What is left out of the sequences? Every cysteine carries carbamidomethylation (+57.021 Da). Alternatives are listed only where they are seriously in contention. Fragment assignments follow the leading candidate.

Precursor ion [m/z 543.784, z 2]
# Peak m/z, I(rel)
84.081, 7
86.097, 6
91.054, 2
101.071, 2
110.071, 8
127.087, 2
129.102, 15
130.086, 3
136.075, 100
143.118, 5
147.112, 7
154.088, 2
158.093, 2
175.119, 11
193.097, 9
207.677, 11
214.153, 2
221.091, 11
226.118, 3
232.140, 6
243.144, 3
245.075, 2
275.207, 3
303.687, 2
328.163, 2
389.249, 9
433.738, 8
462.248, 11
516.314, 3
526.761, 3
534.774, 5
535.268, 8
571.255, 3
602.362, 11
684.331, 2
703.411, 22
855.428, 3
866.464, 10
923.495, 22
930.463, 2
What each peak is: 147.11 y1 | 275.21 y2 | 389.25 y3 | 602.36 y5 | 703.41 y6 | 866.46 y7 | 433.74 y7++ | 923.50 y8 | 462.25 y8++ | 221.09 b2 | 129.10 y1-H2O | 130.09 y1-NH3 | 193.10 a2 | 534.77 precursor-H2O++ | 535.27 precursor-NH3++ | 243.14 NK internal | 328.16 NVN internal | 84.08 Imm-K-NH3 | 136.08 Imm-Y
Peptide: YGYTNVNKK (confident)
PTMs: none | Chemical formula: C49H75N13O15 | Cleavages seen: 7 of 8 | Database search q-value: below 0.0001 | Protein match: Ykud domain-containing protein (RAM_02320, A0A9R0NQX6) | Location: 302-310 | Taxon: Amycolatopsis mediterranei | Measured neutral mass: 1085.553 Da | Residues the ladder does not order: N5-V6

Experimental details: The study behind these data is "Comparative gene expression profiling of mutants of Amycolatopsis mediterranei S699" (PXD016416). The sample was obtained from Amycolatopsis mediterranei S699. Proteome profiling compares wild type Amycolatopsis mediterranei S699 with the mutant DCO#34, which produces 24-desmethylrifamycin B, at 42 h and 96 h of growth to study how rifamycin and its analog are made. A strain that does not produce the analog serves as negative control. The sample: material: cells. Enzyme: trypsin. MS/MS acquired on Q Exactive.